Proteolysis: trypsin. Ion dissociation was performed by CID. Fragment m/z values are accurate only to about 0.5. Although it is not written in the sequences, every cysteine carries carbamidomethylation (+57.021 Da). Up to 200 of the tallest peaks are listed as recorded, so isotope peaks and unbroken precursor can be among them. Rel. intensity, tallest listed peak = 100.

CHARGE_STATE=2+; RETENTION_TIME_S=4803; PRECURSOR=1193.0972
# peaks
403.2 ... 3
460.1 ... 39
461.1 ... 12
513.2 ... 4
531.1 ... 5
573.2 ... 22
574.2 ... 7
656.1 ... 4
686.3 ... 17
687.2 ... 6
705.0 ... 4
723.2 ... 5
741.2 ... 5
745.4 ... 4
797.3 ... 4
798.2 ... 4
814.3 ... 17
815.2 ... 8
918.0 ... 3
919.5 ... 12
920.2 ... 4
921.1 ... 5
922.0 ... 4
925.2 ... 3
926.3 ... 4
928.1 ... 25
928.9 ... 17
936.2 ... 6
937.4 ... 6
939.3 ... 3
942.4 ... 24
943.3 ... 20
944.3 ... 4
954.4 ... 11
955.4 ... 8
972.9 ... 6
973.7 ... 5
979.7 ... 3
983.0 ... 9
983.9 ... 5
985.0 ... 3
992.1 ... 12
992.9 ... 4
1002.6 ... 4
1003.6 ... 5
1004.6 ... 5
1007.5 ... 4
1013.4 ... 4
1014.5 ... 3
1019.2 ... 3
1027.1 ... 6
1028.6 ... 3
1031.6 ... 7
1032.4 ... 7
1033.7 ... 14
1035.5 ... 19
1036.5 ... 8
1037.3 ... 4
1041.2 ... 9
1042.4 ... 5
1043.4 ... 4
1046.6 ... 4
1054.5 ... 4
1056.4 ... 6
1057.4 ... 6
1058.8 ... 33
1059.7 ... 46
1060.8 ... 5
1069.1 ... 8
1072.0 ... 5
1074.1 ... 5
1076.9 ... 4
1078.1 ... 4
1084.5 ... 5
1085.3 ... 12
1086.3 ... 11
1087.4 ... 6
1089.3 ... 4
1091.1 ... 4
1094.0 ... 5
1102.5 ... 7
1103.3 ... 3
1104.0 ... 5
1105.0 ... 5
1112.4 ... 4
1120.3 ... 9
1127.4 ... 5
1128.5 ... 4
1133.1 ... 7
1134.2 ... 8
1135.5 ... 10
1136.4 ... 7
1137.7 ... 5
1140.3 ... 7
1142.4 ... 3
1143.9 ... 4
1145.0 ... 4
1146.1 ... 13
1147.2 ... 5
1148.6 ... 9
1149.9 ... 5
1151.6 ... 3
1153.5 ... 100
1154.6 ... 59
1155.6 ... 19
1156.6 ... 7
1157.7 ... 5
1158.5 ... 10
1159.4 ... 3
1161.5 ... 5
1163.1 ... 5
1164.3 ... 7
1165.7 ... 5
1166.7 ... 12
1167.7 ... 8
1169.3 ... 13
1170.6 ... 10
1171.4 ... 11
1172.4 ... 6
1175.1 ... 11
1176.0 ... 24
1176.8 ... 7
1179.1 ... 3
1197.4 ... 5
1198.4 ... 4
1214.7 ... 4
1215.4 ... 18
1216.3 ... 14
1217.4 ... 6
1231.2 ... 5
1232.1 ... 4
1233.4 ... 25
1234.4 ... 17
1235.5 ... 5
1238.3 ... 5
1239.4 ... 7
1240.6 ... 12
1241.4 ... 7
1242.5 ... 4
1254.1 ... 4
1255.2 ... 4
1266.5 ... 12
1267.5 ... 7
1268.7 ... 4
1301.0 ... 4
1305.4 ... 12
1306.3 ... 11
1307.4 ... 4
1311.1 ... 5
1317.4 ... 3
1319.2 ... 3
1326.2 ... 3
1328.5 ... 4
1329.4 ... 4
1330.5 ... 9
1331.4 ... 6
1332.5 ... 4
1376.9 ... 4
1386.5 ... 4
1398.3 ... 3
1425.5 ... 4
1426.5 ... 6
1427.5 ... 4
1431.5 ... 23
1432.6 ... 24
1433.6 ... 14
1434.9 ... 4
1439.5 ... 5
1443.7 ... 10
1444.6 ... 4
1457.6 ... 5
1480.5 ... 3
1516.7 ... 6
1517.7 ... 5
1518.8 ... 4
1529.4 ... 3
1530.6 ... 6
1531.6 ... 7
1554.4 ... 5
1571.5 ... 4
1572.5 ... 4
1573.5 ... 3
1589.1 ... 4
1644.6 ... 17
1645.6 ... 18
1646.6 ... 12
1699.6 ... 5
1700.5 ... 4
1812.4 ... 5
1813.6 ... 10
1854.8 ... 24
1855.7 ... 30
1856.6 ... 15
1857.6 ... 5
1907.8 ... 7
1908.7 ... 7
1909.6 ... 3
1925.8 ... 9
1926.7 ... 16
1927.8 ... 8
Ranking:
* DTVSQPINVTCEVQQLLGNNR (99%)
Modifications: only the fixed ones
Elemental formula: C98H165N31O36S
Calculated mass: 2384.1754 Da
Mass error: +1.9 ppm
Matched intensity: 41%
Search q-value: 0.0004
Order not shown by the fragments: T2-V3, P6-I7, E12-V13, G18-R21
Ions assigned: 460.1: y4+; 461.1: y4+ 13C; 513.2: b5-H2O+; 531.1: b5+; 573.2: y5+; 574.2: y5+ 13C; 686.3: y6+; 687.2: y6+ 13C; 723.2: b7-H2O+; 741.2: b7+; 797.3: y7-NH3+; 814.3: y7+; 815.2: y7+ 13C; 928.1: y16++; 937.4: b9-NH3+; 942.4: y8+; 954.4: b9+; 955.4: b9+ 13C; 983.0: y17-H2O++; 992.1: y17++; 1035.5: y18++; 1135.5: y20++; 1153.5: y10-NH3+; 1154.6: y10-NH3+ 13C; 1170.6: y10+; 1197.4: b11-H2O+; 1215.4: b11+; 1216.3: b11+ 13C; 1330.5: y11+; 1331.4: y11+ 13C; 1425.5: b13-H2O+; 1426.5: b13-NH3+; 1427.5: b13-NH3+ 13C; 1431.5: y12+; 1432.6: y12+ 13C; 1443.7: b13+; 1444.6: b13+ 13C; 1530.6: y13+; 1571.5: b14+; 1644.6: y14+; 1645.6: y14+ 13C; 1699.6: b15+; 1700.5: b15+ 13C; 1854.8: y16+; 1855.7: y16+ 13C; 1907.8: b17-H2O+; 1908.7: b17-H2O+ 13C; 1925.8: b17+